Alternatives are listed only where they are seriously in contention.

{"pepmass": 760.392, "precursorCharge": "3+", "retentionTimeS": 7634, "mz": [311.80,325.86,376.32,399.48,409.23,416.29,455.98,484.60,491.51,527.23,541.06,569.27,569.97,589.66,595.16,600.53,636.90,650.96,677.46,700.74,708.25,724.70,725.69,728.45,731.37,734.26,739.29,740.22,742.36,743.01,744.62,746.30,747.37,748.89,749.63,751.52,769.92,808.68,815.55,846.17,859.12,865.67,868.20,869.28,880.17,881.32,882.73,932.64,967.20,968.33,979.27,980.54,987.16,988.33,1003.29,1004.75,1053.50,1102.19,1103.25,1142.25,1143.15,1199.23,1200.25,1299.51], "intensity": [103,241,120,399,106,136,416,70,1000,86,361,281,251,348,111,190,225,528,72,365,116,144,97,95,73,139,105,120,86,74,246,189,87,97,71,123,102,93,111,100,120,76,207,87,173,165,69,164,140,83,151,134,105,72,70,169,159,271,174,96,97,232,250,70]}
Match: (tmt)-LQC(cam)DLQDPIVC(cam)LADHPR - 0.90
Mods: a TMT 6/10/11-plex tag on the N-terminus, carbamidomethylation on C3 and carbamidomethylation on C11
Chemical formula: C94[13C]4H160N27[15N]O30S2
Theoretical neutral mass: 2278.1401 Da
Intensity explained: 29%
Protein match: Adhesion G-protein coupled receptor G2 (ADGRG2, Q8IZP9)
Protein's organism: Homo sapiens
Order not shown by the fragments: L1-D4, A13-D14, P16-R17
Fragment annotation:
y3: 409.23
y8 2+: 484.60
y9 2+: 541.06
y10 2+: 589.66
y5: 595.16
b8 2+: 600.53
y6: 708.25
b4: 746.30
b4 isotope: 747.37
b5: 859.12
y7: 868.20
y7 isotope: 869.28
y8: 967.20
y8 isotope: 968.33
b6: 987.16
b6 isotope: 988.33
b15 2+: 1004.75
b7: 1102.19
b7 isotope: 1103.25
b8: 1199.23

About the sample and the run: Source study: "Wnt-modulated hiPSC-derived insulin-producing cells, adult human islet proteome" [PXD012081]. The sample is from Homo sapiens. Experimental condition: run type: fraction series; material: hiPSC-derived pancreatic endocrine cells and adult pancreatic islets (mixed in TMT pool); extract: basic pH reversed-phase peptide fraction. enzyme=trypsin. Note that the data were acquired on Orbitrap Fusion with CID fragmentation. MS2 resolution: low (0.5 m/z tolerance).